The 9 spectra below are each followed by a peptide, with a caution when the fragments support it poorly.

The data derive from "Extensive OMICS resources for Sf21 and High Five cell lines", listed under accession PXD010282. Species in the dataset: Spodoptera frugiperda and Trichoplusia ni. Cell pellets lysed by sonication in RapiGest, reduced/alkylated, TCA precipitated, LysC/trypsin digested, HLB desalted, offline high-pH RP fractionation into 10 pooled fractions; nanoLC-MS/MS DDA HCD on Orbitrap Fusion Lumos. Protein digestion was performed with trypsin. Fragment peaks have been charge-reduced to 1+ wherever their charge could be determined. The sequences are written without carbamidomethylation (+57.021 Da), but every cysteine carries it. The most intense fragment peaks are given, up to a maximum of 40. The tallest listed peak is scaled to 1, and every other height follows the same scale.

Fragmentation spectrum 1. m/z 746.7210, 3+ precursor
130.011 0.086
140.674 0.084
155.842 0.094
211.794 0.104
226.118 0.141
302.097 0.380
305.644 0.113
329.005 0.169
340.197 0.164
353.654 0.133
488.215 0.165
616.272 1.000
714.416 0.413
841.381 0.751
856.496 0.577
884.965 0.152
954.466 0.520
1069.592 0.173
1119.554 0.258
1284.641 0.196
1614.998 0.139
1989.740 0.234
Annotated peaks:
ion	m/z
QP internal	226.12
PNK internal	340.20
b4+	488.22
b5+	616.27
y6+	714.42
b7+	841.38
y8+	856.50
b8+	954.47
y10+	1069.59
Peptide call: RTN(+0.98)DQPQINTNVAAPNKVEK
Confidence in the match: highly likely
Source protein: Uncharacterized protein DDB_G0284459-like isoform X1 (LOC113502792, A0A7E5WHX9)
Location: 240-259
Precursor neutral mass: 2237.141 Da
Order not shown by the fragments: R1-D4, P6-Q7, N9-T10, N11-V12, P15-K20

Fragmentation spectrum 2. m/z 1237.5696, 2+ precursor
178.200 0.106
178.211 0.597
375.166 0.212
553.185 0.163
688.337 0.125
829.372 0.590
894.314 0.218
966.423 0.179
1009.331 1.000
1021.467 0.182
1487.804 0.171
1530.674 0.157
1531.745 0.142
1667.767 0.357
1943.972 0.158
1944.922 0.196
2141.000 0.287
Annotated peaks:
ion	m/z
PNYVVD internal	688.34
b8+	894.31
b18++	1021.47
b15+	1667.77
y17+	1943.97
b19+	2141.00
Peptide call: SADQEPEDDPLLVVHPNYVVDT and a sodium ion in place of a proton (+21.982 Da), position not fixed by the fragments
Confidence in the match: about even
Precursor neutral mass: 2473.125 Da

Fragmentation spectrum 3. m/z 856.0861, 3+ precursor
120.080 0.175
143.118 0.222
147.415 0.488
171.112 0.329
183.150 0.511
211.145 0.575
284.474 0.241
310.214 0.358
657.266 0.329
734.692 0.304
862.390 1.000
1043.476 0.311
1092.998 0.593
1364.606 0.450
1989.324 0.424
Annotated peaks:
ion	m/z
Imm-F	120.08
a2+	143.12
b2+	171.11
PL-CO internal	183.15
PL internal	211.15
PLV internal	310.21
y14++	862.39
y17++	1043.48
y18++	1093.00
y11+	1364.61
Peptide call: VAPLVFTNPVYNMDDNRQSQEK via the M+1 peak
Confidence in the match: about even
Precursor neutral mass: 2565.236 Da (M+1 peak)

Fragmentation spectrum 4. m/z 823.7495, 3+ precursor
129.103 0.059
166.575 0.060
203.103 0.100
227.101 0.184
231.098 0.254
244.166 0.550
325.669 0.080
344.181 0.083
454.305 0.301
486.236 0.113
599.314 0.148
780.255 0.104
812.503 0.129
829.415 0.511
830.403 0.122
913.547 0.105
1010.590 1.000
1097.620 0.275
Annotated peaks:
ion	m/z
y1-H2O+	129.10
a2+	203.10
PE internal	227.10
b2+	231.10
y2+	244.17
b3+	344.18
y4+	454.31
y8+	812.50
b8+	829.42
y9+	913.55
y10+	1010.59
y11+	1097.62
Peptide call: TELKN(+0.98)GGQPESTESPTSGTLPLPK
Confidence in the match: highly likely
Precursor neutral mass: 2468.227 Da
Order not shown by the fragments: T1-E2, K4-Q8, P9-E13, S17-L20, P21-L22, P23-K24

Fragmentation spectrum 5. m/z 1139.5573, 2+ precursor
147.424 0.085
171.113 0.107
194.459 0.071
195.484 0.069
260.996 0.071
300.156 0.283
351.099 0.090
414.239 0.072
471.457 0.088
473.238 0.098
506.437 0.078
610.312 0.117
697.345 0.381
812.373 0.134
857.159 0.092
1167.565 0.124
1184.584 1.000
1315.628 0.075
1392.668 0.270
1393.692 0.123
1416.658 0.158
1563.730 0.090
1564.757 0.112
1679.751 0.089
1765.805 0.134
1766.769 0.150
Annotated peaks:
ion	m/z
b2+	171.11
b3+	300.16
y4+	473.24
y5+	610.31
y10-NH3+	1167.57
y10+	1184.58
y11+	1315.63
y12+	1416.66
y13+	1563.73
y15+	1765.81
Peptide call: GLEIVSDFTMPISYNHSPNR via the M+1 peak
Confidence in the match: highly likely
Source protein: Uncharacterized protein LOC113496197 (LOC113496197, A0A7E5VS14)
Location: 140-159
Precursor neutral mass: 2277.100 Da (M+1 peak)
Order not shown by the fragments: G1-L2, I4-V5, S6-D7, P11-N15, S17-R20

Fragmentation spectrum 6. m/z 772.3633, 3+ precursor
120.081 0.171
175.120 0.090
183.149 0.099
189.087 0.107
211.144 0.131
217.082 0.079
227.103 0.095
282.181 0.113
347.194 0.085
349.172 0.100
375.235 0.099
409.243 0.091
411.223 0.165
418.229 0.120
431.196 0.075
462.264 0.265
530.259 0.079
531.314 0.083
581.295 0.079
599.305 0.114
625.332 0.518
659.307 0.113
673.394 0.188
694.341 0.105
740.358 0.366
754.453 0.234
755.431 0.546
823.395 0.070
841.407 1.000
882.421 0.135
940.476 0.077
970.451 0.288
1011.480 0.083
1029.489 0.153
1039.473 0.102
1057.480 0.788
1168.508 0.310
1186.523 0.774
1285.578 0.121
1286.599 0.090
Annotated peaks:
ion	m/z
Imm-F	120.08
y1+	175.12
PL-CO internal	183.15
b2+	189.09
PL internal	211.14
ES internal	217.08
EP internal	227.10
PLA internal	282.18
y3+	375.24
PLAE internal	411.22
PEGF internal	431.20
y4+	462.26
PEGFV internal	530.26
b6-H2O+	581.30
b6+	599.31
y5+	625.33
PEGFVE internal	659.31
y6+	740.36
y7-H2O+	823.40
y7+	841.41
b9+	882.42
y8+	970.45
b10-H2O+	1011.48
b10+	1029.49
y9-H2O+	1039.47
y9+	1057.48
y10-H2O+	1168.51
y10+	1186.52
Peptide call: TSPLAEPEGFVESETDYSSIR via the M+1 peak
Confidence in the match: almost certain
Source protein: GTP-binding protein 1 (LOC113504522, A0A7E5WPH0)
Location: 11-31
Precursor neutral mass: 2314.068 Da (M+1 peak)
Order not shown by the fragments: T1-S2, P3-E6, P7-G9, S19-I20

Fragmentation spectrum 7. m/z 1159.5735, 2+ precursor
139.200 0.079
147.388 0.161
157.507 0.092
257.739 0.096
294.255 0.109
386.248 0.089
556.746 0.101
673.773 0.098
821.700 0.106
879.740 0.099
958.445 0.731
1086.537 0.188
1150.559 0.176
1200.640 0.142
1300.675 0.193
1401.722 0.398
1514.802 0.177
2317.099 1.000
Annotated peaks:
ion	m/z
y8+	958.45
y9+	1086.54
parent-NH3++	1150.56
y11+	1300.68
y12+	1401.72
y13+	1514.80
Peptide call: NAEDMELLTTIKPEGEEEIR via the M+1 peak
Confidence in the match: highly likely
Precursor neutral mass: 2317.132 Da (M+1 peak)
Order not shown by the fragments: N1-L7, T10-I11, P13-R20

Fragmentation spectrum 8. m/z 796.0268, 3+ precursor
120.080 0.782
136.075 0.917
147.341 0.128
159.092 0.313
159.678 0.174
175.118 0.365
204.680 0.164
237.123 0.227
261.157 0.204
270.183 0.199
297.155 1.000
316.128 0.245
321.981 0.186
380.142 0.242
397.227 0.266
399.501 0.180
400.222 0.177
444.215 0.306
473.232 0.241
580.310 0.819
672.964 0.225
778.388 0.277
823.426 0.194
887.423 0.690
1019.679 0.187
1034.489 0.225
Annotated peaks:
ion	m/z
Imm-F	120.08
Imm-Y	136.08
Imm-W	159.09
y2+	261.16
PAM(+15.99) internal	316.13
y8++	444.22
y4+	473.23
y8-CH4SO+	823.43
y8+	887.42
y9+	1034.49
Peptide call: TYNSNQFFWYFPAM(+15.99)VPDNK via the M+1 peak
Confidence in the match: about even
Precursor neutral mass: 2385.059 Da (M+1 peak)

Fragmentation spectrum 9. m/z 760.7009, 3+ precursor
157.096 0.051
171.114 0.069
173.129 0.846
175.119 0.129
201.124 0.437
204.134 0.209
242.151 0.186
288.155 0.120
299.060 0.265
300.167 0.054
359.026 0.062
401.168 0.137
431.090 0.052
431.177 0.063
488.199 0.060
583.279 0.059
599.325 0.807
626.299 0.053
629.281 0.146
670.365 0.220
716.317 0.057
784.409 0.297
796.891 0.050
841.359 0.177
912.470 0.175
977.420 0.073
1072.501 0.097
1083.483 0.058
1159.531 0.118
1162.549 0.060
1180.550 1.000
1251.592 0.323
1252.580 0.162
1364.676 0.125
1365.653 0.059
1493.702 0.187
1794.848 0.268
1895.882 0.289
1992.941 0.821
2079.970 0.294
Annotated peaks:
ion	m/z
a2+	173.13
b2+	201.12
y2+	204.13
b3+	288.16
PTSD internal	401.17
SDVE internal	431.18
y5+	583.28
y11++	626.30
PTSDVE internal	629.28
y14++	796.89
y7+	841.36
y9+	1083.48
y10-H2O+	1162.55
y10+	1180.55
y11+	1251.59
y12+	1364.68
y13+	1493.70
y16+	1794.85
y17+	1895.88
y18+	1992.94
y19+	2079.97
Peptide call: SLSPTSDVEIAPNKEEYTN(+0.98)GK
Confidence in the match: highly likely
Precursor neutral mass: 2279.081 Da
Order not shown by the fragments: S1-L2, S6-D7, N13-K14, Y17-N19, G20-K21